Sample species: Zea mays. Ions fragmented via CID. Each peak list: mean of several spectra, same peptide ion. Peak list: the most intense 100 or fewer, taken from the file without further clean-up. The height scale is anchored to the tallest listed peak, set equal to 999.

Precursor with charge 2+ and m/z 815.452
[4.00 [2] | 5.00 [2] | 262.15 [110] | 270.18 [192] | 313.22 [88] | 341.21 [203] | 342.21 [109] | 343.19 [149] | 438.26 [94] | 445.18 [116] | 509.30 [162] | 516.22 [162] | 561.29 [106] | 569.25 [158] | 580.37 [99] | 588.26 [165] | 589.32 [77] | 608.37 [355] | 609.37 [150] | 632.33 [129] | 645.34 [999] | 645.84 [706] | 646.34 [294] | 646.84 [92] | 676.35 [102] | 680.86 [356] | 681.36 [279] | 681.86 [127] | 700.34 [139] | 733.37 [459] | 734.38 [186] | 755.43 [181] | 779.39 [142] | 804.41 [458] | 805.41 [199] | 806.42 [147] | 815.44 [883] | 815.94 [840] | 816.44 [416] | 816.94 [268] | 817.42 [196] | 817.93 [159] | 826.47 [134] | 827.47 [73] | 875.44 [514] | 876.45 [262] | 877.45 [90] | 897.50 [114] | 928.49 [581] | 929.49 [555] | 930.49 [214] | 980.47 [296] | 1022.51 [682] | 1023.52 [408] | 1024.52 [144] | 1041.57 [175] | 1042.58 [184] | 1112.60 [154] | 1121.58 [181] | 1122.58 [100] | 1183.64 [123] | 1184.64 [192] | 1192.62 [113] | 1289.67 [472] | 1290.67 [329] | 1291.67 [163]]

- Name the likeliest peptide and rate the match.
  LGVAPAVFAAGSVLDSR
Est. probability: 0.99
Competing matches: none

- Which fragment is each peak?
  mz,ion
262.15,y2
270.18,b3
313.22,a4
341.21,b4
438.26,b5
509.30,b6
561.29,y11^2
580.37,a7
589.32,y5
608.37,b7
609.37,b7 13C
645.34,y13^2
645.84,y13^2 13C
646.34,y13^2 13C2
646.84,y13^2 13C3
676.35,y6
680.86,y14^2
681.36,y14^2 13C
681.86,y14^2 13C2
733.37,y7
734.38,y7 13C
755.43,b8
804.41,y8
805.41,y8 13C
806.42,y8 13C2
815.44,prec^2
815.94,prec^2 13C
816.44,prec^2 13C2
816.94,prec^2 13C3
826.47,b9
827.47,b9 13C
875.44,y9
876.45,y9 13C
877.45,y9 13C2
897.50,b10
1022.51,y10
1023.52,y10 13C
1024.52,y10 13C2
1041.57,b12
1042.58,b12 13C
1121.58,y11
1122.58,y11 13C
1192.62,y12
1289.67,y13
1290.67,y13 13C
1291.67,y13 13C2

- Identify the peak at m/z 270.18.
  m/z 270.18, ion b3, the first 3 residues (LGV), charge 1+.

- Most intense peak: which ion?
  m/z 645.34 = y13^2; the last 13 residues (PAVFAAGSVLDSR), charge 2+.

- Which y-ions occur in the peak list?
  y2, y5, y6, y7, y8, y9, y10, y11, y12, y13 and y14.

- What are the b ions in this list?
  b3, b4, b5, b6, b7, b8, b9, b10 and b12.